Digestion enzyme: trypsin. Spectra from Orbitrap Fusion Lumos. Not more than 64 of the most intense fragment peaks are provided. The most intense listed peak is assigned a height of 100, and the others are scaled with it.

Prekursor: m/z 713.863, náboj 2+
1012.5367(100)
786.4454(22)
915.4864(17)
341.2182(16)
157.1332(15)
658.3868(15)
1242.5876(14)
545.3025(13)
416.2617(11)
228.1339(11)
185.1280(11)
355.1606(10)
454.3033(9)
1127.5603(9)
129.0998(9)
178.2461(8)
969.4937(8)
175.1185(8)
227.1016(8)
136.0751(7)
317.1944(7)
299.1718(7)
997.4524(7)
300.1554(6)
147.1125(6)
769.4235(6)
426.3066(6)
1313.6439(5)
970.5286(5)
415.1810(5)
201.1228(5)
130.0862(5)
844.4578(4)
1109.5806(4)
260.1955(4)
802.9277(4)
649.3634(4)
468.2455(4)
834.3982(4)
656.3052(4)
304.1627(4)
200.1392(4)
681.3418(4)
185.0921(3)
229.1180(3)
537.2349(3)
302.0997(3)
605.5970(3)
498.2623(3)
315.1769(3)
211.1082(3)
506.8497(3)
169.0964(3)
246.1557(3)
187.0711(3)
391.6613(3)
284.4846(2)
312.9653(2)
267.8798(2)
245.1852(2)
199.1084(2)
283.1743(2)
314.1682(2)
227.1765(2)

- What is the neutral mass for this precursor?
  1425.711 Da = 2 × (m/z − 1.00728).

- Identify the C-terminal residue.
  Arginine (R).

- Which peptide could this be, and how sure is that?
  LADDPEQLEVAAR (almost certain, 99%)

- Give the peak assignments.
  157.1332: a2
175.1185: y1
185.1280: b2
187.0711: int AD
199.1084: int PE-CO
201.1228: int EV-CO
211.1082: int EV-H2O
227.1016: int PE
229.1180: int EV
246.1557: y2
300.1554: b3
302.0997: int ADD
317.1944: y3
355.1606: int PEQ
415.1810: b4
416.2617: y4
468.2455: int PEQL
498.2623: y9-NH3++
545.3025: y5
658.3868: y6
769.4235: y7-NH3
786.4454: y7
915.4864: y8
1012.5367: y9
1127.5603: y10
1242.5876: y11

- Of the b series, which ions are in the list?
  b2, b3 and b4.

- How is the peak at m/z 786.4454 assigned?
  m/z 786.4454 is due to y7, that is, the last 7 residues (QLEVAAR), charge 1+.